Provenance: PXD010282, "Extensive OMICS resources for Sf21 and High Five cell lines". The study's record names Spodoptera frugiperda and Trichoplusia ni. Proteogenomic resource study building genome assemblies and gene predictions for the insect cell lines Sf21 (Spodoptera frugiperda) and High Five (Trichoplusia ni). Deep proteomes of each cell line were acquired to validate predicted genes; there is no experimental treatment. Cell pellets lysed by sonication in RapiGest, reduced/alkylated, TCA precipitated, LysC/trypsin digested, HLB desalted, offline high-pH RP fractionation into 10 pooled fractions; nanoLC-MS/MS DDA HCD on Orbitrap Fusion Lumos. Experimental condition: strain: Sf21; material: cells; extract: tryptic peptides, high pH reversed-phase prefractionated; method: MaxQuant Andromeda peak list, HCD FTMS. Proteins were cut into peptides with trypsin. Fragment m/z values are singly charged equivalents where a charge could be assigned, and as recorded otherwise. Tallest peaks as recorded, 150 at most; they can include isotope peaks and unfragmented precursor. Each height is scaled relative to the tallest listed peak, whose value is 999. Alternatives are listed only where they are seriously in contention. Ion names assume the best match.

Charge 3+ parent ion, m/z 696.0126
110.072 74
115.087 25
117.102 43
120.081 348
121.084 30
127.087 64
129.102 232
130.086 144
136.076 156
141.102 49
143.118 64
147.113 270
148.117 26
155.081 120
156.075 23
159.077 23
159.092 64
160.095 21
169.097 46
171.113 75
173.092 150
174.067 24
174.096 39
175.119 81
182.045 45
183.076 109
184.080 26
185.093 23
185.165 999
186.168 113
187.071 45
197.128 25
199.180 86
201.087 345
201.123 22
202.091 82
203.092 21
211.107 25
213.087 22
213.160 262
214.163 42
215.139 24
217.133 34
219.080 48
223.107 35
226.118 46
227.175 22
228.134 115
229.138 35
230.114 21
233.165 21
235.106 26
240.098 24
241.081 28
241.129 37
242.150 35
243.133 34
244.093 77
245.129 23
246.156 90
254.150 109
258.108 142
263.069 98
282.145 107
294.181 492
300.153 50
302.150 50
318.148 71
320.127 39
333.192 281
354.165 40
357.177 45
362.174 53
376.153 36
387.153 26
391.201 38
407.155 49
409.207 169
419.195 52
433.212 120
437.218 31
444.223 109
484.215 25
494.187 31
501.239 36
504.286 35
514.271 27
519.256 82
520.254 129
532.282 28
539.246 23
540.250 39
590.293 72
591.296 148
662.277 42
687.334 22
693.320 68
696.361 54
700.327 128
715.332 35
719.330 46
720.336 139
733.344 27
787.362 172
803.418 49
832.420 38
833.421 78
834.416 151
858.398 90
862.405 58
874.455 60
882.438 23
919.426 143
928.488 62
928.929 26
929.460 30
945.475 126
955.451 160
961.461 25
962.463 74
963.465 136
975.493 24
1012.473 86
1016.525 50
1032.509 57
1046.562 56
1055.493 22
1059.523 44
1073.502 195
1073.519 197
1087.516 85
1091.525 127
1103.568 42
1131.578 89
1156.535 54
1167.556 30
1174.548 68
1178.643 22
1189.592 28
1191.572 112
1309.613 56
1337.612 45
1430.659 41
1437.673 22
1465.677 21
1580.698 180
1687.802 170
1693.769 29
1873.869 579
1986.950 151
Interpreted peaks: 147.113 y1, 294.181 y2, 409.207 y3, 700.327 y5, 787.362 y6, 858.398 y7, 955.451 y8, 1012.473 y9, 1430.659 y13, 1687.802 y15, 1873.869 y17, 1986.950 y18, 213.160 b2, 1131.578 b11, 129.102 y1-H2O, 130.086 y1-NH3, 391.201 y3-H2O, 519.256 y4-H2O, 928.929 y17-NH3²⁺, 961.461 b18-H2O²⁺, 185.165 a2, 127.087 internal GP-CO, 141.102 internal PA-CO, 143.118 internal LG-CO, 155.081 internal GP, 159.077 internal AS, 169.097 internal PA, 171.113 internal LG, 185.093 internal PS, 187.071 internal GE, 226.118 internal GPA, 235.106 internal SF, 244.093 internal QD, 282.145 internal LGE-H2O, 300.153 internal LGE, 302.150 internal FGP, 407.155 internal YQD, 419.195 internal PSSF, 494.187 internal SYQD, 662.277 internal PASYQD, 120.081 immonium F, 136.076 immonium Y, 121.084 immonium F M+1, 148.117 y1 M+1, 186.168 a2 M+1, 214.163 b2 M+1
Best candidate: VLGETRPSSFGPASYQDFK (near certain)
Modified residues: none
Chemical formula: C94H140N24O30
Theoretical neutral mass: 2085.0167 Da
Precursor error: -0.4 ppm
Intensity explained: 48%
Cleavages seen: 12 of 18
From protein: Calpain-A isoform X4 (LOC118276629, A0A9R0DYZ4)
Organism: Spodoptera frugiperda
Residues whose order the peaks leave open: G3-E4, T5-R6, P7-F10, Y15-Q16